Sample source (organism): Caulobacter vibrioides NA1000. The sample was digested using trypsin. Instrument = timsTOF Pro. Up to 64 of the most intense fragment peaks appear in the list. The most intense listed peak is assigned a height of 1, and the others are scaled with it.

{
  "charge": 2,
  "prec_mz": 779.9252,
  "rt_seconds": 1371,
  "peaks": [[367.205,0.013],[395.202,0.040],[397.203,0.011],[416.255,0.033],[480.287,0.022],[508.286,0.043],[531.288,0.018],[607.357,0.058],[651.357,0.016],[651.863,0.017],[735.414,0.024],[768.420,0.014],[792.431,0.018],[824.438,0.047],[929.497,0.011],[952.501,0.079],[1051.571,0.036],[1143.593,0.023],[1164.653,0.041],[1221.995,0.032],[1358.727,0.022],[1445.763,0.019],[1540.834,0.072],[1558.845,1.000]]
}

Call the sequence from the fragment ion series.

With a charge of 2+, the precursor at m/z 779.9252 amounts to 1557.836 Da as a neutral molecule.

y ions read from the C-terminal end; the starting point is water plus a proton (19.018):
y(n) 531.288: +512.270 = a gap of unknown composition
y(n) 824.438: +293.150 = maybe H + R; order not shown
y(n) 952.501: +128.063 = Q
y(n) 1051.571: +99.070 = V
y(n) 1164.653: +113.082 = L/I
y(n) 1358.727: +194.074 = maybe G + H; order not shown
y(n) 1445.763: +87.036 = S
Interval from the last y ion to the full peptide (MH+): 113.08 = L/I

b series, N-terminal residue first, counted from a proton (1.007):
b(n) 395.202: +394.195 = a gap of unknown composition
b(n) 508.286: +113.084 = L/I
b(n) 607.357: +99.071 = V
b(n) 735.414: +128.057 = Q
b(n) 792.431: +57.017 = G
b(n) 929.497: +137.066 = H
b(n) 1143.593: +214.096 = maybe D + V; order not shown
Step from the last b ion to MH+ less water: 397.24 = a gap of unknown composition

b 929.497 plus y 531.288 differs from the neutral mass plus two protons by 99.07 = V
b 1143.593 plus y 531.288 differs from the neutral mass plus two protons by 115.03 = D

Sequence with mass gaps: LS[gap 194.074]LVQGHVD[gap 397.24]. Any L could be I.

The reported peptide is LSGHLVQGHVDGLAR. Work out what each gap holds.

GH weighs 194.080, for the gap of 194.074.
GLAR weighs 397.244, for the gap of 397.24.
Total: 1557.838 Da calculated, 1557.836 Da from the precursor.

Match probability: 99%
Ion assignments:
ion	m/z
b4	395.202
b5	508.286
y5	531.288
b6	607.357
y12++	651.357
y12++ 13C	651.863
b7	735.414
b8	792.431
y8	824.438
b9	929.497
y9	952.501
y10	1051.571
b11	1143.593
y11	1164.653
y13	1358.727
y14	1445.763
p	1558.845